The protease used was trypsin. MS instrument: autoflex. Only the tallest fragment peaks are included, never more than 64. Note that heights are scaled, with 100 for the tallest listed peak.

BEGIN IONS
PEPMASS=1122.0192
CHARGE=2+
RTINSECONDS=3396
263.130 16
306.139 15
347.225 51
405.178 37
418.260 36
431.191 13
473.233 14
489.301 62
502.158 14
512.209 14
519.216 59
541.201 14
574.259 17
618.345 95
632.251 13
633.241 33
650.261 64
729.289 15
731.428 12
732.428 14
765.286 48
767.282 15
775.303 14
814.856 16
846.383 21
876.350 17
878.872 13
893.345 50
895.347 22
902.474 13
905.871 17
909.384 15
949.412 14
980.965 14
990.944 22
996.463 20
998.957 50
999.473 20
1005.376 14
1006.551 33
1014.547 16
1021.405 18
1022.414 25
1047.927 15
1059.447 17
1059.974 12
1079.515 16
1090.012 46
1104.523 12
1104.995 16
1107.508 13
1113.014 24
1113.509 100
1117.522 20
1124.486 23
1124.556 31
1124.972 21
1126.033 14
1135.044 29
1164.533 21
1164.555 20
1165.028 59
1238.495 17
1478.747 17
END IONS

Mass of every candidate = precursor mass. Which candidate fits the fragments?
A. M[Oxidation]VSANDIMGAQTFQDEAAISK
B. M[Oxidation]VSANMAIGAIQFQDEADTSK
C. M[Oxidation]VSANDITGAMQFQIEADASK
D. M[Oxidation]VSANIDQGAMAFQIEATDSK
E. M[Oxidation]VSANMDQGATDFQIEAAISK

Best fit: E

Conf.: 0.99
Marked peaks: 347.225 [y3 +ISK]; 418.260 [y4 +A]; 489.301 [y5 +A]; 618.345 [y6 +E]; 731.428 [y7 +I]; 1006.551 [y9 +FQ]; 1478.747 [y14]; 998.957 [y19++]; 405.178 [b4]; 519.216 [b5 +N]; 650.261 [b6 +M]; 765.286 [b7 +D]; 893.345 [b8 +Q]; 1021.405 [b10 +GA]; 632.251 [b6-H2O]; 633.241 [b6-NH3]; 1090.012 [p-CH4SO++]; 1113.014 [p-H2O++]; 1113.509 [p-NH3++]